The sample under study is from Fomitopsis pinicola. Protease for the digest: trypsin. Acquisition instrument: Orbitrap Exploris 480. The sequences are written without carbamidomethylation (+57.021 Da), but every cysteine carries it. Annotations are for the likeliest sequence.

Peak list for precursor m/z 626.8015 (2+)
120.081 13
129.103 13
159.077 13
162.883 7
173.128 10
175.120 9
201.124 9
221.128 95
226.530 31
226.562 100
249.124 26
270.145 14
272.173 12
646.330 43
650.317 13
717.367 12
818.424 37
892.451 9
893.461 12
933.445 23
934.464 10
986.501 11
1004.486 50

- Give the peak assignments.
    175.120 y1
  272.173 y2
  646.330 y5
  717.367 y6
  818.424 y7
  933.445 y8
  1004.486 y9
  249.124 b2
  221.128 a2
  270.145 TAP internal
  120.081 imm F

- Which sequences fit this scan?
  TFADTAPNYPR [firm]

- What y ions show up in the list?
  y1, y2, y5, y6, y7, y8 and y9.

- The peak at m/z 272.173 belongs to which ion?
  The peak at m/z 272.173 comes from y2, that is, the last 2 residues (PR), charge 1+.

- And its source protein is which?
  Uncharacterized protein (FOMPIDRAFT_130886, S8DUT2, Fomitopsis schrenkii), residues 387 to 397.